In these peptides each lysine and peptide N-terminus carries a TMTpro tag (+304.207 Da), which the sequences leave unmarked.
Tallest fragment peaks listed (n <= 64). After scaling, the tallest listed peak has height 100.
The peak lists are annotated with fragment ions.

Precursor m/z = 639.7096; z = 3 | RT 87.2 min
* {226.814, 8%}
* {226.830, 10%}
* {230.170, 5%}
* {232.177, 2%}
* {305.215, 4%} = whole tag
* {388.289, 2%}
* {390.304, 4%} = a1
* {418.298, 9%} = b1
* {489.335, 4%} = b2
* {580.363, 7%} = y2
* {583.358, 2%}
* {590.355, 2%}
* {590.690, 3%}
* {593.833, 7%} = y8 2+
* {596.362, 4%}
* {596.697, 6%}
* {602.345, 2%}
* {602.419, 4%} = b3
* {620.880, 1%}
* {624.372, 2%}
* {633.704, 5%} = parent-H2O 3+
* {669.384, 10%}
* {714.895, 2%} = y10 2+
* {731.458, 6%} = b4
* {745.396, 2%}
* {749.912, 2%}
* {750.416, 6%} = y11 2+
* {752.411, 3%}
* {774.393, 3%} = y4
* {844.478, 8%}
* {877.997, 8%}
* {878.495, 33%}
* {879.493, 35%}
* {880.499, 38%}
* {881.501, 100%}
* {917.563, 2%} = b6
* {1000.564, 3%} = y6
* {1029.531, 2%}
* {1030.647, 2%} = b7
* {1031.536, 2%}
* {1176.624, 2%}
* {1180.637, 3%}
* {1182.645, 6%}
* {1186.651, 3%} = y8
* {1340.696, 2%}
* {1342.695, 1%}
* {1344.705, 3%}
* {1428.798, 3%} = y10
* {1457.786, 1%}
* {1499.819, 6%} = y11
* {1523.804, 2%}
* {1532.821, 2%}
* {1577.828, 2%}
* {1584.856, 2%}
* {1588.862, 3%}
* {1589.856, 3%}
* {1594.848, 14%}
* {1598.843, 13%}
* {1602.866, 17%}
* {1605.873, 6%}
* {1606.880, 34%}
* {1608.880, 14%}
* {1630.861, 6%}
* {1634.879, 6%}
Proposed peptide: IALESVLLGDKE and a sodium ion in place of a proton (+21.982 Da), position not fixed by the fragments - 0.40; another sequence or form - 0.60
Observed mass: 1916.107 Da

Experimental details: Cleavage enzyme: trypsin. Note that the instrument was Orbitrap Fusion Lumos.